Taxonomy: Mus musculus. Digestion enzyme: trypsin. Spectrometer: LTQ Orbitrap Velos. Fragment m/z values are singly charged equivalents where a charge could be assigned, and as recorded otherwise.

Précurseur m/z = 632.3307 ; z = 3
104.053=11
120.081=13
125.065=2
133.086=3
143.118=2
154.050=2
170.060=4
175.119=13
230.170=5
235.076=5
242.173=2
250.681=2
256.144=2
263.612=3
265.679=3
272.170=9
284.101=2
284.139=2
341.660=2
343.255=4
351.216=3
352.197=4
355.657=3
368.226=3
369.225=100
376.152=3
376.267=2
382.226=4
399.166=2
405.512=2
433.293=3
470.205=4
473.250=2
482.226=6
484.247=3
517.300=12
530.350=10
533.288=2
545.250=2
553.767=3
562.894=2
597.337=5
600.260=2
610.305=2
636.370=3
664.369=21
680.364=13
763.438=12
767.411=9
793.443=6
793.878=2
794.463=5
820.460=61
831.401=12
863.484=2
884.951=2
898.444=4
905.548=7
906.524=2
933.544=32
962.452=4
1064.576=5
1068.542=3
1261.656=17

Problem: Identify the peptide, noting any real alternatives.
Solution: [TMT6plex]-LC[Propionamide]FVGLMSM[Oxidation]IDPPR
Confidence: very high

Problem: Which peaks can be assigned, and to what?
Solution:
175.119: y1
272.170: y2
369.225: y3
484.247: y4
597.337: y5
831.401: y7
962.452: y8
343.255: b1
517.300: b2
664.369: b3
763.438: b4
820.460: b5
933.544: b6
1064.576: b7
351.216: y3-H2O
352.197: y3-NH3
898.444: y8-CH4SO
636.370: a3
905.548: a6
235.076: int SM[Oxidation]
376.152: int M[Oxidation]ID
104.053: imm. M
120.081: imm. F
230.170: whole tag

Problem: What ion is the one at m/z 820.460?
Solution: The ion b5 accounts for m/z 820.460: the first 5 residues (LCFVG), charge 1+.

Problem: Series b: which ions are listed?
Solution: b1, b2, b3, b4, b5, b6 and b7.

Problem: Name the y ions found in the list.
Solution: y1, y2, y3, y4, y5, y7 and y8.

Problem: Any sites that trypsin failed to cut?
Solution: No site was missed.